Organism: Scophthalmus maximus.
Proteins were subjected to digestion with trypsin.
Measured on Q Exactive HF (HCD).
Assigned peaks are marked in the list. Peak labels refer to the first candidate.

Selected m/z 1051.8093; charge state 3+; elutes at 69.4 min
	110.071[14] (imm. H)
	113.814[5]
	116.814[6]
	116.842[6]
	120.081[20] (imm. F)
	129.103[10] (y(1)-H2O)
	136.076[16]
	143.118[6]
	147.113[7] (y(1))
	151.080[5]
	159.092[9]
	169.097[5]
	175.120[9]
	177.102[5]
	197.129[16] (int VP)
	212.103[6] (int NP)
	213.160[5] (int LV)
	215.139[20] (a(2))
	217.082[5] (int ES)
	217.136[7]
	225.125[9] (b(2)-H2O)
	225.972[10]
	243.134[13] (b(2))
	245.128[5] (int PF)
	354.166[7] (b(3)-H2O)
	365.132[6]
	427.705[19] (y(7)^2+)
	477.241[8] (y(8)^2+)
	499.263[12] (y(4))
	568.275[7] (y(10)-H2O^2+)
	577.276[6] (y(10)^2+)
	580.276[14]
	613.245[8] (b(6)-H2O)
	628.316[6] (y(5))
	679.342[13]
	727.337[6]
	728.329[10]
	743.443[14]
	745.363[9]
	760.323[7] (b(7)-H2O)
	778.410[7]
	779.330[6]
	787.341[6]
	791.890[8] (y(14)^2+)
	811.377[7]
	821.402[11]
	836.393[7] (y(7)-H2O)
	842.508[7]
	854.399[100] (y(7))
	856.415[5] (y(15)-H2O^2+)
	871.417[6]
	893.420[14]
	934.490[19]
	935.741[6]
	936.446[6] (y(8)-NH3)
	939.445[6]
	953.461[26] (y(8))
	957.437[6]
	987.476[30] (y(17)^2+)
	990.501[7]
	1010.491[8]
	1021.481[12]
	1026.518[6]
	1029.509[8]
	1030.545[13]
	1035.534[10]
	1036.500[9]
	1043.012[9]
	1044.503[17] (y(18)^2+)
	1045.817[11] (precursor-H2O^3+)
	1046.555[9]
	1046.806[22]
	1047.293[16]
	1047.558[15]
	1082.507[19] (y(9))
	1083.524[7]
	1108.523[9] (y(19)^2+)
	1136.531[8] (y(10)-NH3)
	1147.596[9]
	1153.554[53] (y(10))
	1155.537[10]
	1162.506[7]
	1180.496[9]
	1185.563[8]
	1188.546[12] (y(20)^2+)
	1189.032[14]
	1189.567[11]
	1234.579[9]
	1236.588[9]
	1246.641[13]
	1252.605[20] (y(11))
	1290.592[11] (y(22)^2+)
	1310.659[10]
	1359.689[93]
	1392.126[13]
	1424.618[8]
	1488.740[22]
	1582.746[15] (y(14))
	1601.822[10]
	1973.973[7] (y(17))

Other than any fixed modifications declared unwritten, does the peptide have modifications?
Yes, it carries carbamidomethylation on C8 and carbamidomethylation on C15.

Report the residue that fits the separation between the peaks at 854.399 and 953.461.
The distance between the peaks is 99.062, which fits the residue mass of valine (V), 99.068.

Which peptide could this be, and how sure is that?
{"ELESDGFC(+57.02)QNPFFGC(+57.02)LVAEVPEEHQSK": "90%"}

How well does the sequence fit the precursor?
The error is +6.5 ppm, given a calculated m/z of 1051.8025.

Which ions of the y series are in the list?
y1, y4, y5, y7, y8, y9, y10, y11, y14, y17, y18, y19, y20 and y22.

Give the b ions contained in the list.
b2.